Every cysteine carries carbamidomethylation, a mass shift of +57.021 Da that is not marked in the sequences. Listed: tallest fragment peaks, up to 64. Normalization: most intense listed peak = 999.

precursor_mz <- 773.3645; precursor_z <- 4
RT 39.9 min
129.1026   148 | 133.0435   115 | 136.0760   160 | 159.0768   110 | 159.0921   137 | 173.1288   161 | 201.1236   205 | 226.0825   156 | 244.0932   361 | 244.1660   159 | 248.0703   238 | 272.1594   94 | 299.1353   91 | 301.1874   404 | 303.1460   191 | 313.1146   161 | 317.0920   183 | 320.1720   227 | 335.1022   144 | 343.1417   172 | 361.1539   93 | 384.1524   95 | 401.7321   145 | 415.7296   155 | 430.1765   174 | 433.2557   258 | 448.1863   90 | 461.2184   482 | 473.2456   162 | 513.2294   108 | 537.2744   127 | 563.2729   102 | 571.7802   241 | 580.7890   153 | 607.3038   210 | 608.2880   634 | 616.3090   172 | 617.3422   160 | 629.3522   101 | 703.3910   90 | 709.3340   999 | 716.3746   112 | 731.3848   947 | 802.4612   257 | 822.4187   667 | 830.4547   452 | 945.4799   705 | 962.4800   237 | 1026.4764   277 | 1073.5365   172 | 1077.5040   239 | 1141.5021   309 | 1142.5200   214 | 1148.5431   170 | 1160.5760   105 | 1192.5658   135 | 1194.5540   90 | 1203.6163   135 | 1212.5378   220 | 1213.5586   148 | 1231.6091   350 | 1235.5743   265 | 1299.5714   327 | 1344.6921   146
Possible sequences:
1. YRLPSNVDQSALSCSLSADGM(ox)LTFCGPK (near certain, 99%)
PTMs: oxidation on M21; Calculated mass: 3089.4256 Da; Mass error: +1.1 ppm; Matched intensity: 88%; Cleavages seen: 20 of 27; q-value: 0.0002; Protein's organism: Homo sapiens; Measured neutral mass: 3089.429 Da; Stretches of unproven order: Y1-R2, P4-S5, S13-L16, G20-M21, P27-K28
Ions assigned: y1-H2O+ 129.10 | C(cam) immonium 133.04 | Y immonium 136.08 | SA internal 159.08 | LS-CO internal 173.13 | LS internal 201.12 | DQ internal 244.09 | y2+ 244.17 | SC internal 248.07 | SAL internal 272.16 | PSN internal 299.14 | y3+ 301.19 | b2-NH3+ 303.15 | SCS-H2O internal 317.09 | b2+ 320.17 | SCS internal 335.10 | LSC-H2O internal 343.14 | LSC internal 361.15 | b7++ 415.73 | b3+ 433.26 | LSCS internal 448.19 | y4+ 461.22 | b8++ 473.25 | PSNVD internal 513.23 | b9++ 537.27 | b10-H2O++ 571.78 | b10++ 580.79 | b11-H2O++ 607.30 | y5+ 608.29 | b11++ 616.31 | b5+ 617.34 | a6+ 703.39 | y6+ 709.33 | b6+ 731.38 | a7+ 802.46 | y7+ 822.42 | b7+ 830.45 | b8+ 945.48 | y9-CH4SO+ 962.48 | y9+ 1026.48 | b9+ 1073.54 | y10-CH4SO+ 1077.50 | y10+ 1141.50 | y11-CH4SO+ 1148.54 | b10+ 1160.58 | a11+ 1203.62 | y11+ 1212.54 | b11+ 1231.61 | y12-CH4SO+ 1235.57 | y12+ 1299.57 | b12+ 1344.69

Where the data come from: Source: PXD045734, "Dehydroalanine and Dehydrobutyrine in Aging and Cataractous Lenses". In terms of species, the sample is from Homo sapiens. Experimental condition: material: lens fiber cells; extract: urea-soluble fraction. The peptides come from proteins digested with trypsin. The instrument in this experiment was Q Exactive; ions were fragmented by HCD.